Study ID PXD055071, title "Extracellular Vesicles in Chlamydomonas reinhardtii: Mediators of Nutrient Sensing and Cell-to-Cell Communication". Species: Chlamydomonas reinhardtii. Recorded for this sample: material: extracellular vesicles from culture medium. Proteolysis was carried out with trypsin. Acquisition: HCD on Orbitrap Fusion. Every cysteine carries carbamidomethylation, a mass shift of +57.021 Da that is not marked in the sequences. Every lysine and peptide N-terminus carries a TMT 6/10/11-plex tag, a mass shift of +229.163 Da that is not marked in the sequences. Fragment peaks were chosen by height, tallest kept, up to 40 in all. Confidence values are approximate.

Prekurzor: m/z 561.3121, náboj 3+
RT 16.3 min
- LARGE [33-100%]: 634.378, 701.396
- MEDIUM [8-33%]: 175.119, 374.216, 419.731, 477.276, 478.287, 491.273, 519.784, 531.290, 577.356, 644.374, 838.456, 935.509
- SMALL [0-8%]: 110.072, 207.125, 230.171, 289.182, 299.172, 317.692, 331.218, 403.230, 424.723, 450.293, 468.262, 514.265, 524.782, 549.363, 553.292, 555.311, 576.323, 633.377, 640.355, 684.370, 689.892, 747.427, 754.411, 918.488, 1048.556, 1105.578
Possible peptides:
1. TFVGP(ox)PHGIQVER (prob. 0.90)
Molecular formula: C73[13C]4H121N20[15N]O21
Theoretical neutral mass: 1680.9150 Da
Precursor mass error: -0.3 ppm
Bond coverage: 12 of 12
Protein: Ribulose bisphosphate carboxylase large chain (rbcL, P00877)
Position in protein: 147-159
Neutral mass: 1680.914 Da
Residues the ladder does not order: none
Peak assignments: imm(H) = 110.072, y(1) = 175.119, whole tag = 230.171, int. GIQ = 299.172, b(1) = 331.218, y(3) = 403.230, y(7) 2+ = 419.731, a(2) = 450.293, y(8) 2+ = 468.262, b(2) = 478.287, b(7) 2+ = 491.273, y(4)-NH3 = 514.265, b(8) 2+ = 519.784, y(9) 2+ = 524.782, y(4) = 531.290, a(3) = 549.363, y(10) 2+ = 553.292, parent-H2O 3+ = 555.311, b(9) 2+ = 576.323, b(3) = 577.356, b(4) = 634.378, b(10) 2+ = 640.355, y(5) = 644.374, y(6)-NH3 = 684.370, b(11) 2+ = 689.892, y(6) = 701.396, b(5) = 747.427, b(12) 2+ = 754.411, y(7) = 838.456, y(8)-NH3 = 918.488, y(8) = 935.509, y(9) = 1048.556, y(10) = 1105.578